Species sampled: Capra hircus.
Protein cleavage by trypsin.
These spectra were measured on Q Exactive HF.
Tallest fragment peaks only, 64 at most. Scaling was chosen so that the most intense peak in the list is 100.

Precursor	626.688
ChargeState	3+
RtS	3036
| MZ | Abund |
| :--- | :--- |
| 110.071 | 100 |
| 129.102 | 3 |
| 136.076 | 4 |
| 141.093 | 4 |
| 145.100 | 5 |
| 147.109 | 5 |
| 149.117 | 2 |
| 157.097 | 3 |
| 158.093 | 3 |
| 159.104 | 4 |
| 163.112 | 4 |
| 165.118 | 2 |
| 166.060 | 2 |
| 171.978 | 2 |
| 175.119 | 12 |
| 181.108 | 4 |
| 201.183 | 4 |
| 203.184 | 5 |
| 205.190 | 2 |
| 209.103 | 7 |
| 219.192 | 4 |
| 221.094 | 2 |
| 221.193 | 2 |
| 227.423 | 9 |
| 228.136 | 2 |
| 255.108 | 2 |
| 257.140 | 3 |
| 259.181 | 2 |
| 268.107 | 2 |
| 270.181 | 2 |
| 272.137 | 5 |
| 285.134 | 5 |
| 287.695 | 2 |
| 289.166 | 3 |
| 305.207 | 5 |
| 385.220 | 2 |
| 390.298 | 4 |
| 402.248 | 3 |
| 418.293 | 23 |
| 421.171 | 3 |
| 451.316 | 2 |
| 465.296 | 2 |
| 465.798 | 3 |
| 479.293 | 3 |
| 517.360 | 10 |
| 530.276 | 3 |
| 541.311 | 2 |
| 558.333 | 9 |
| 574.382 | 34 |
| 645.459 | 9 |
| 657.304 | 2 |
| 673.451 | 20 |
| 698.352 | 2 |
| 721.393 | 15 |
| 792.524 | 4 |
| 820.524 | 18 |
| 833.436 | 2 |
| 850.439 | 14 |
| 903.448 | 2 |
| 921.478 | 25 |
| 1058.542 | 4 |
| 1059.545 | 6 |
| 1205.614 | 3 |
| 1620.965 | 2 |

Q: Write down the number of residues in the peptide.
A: 14 residues long.

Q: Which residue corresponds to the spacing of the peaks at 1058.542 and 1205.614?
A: Gap: 147.072 | Match: phenylalanine (F) | Residue mass: 147.068

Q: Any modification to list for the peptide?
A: Yes, the peptide is modified: an iTRAQ 8-plex tag on the N-terminus.

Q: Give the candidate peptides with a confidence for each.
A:
- (itraq8)-LVGVFHAEYGVLNR [99%]

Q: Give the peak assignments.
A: 175.119 y1, 289.166 y2, 402.248 y3, 558.333 y5, 721.393 y6, 850.439 y7, 921.478 y8, 1058.542 y9, 1205.614 y10, 418.293 b1, 517.360 b2, 574.382 b3, 673.451 b4, 820.524 b5, 479.293 b6^2, 158.093 y1-NH3, 272.137 y2-NH3, 385.220 y3-NH3, 541.311 y5-NH3, 390.298 a1, 645.459 a4, 792.524 a5, 129.102 VG-CO internal, 157.097 VG internal, 181.108 HA-CO internal, 209.103 HA internal, 257.140 FH-CO internal, 270.181 GVL internal, 285.134 FH internal, 421.171 AEYG internal, 110.071 imm. H, 136.076 imm. Y

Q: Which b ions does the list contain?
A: b1, b2, b3, b4, b5 and b6.

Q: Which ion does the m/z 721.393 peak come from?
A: m/z 721.393 represents y6, namely the last 6 residues (YGVLNR), charge 1+.

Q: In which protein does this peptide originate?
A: Nipsnap homolog 3A (NIPSNAP3B, A0A452EY51), residues 174 to 187.

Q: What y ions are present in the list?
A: y1, y2, y3, y5, y6, y7, y8, y9 and y10.